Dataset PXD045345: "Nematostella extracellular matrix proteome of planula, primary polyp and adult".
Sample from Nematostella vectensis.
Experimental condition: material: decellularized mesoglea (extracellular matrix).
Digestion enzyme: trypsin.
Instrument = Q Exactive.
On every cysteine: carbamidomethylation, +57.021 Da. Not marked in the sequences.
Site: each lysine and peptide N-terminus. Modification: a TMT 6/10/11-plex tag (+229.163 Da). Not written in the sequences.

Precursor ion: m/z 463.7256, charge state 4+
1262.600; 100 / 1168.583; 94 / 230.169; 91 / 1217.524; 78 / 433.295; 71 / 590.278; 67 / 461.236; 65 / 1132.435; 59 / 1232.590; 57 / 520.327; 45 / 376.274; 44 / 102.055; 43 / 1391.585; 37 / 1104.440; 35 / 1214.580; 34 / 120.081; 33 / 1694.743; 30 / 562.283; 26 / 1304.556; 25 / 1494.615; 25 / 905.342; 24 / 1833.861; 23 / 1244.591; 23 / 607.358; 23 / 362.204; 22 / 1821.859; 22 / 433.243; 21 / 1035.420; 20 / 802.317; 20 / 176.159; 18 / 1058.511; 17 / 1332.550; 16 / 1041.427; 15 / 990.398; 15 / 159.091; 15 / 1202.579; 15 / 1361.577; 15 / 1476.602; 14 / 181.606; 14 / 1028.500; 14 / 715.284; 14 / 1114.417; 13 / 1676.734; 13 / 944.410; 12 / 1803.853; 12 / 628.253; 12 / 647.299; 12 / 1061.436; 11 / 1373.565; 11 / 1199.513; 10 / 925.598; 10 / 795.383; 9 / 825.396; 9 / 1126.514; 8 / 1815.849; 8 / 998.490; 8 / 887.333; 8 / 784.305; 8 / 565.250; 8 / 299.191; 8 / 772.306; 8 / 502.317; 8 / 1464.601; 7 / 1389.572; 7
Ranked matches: not identified
Measured neutral mass: 1850.873 Da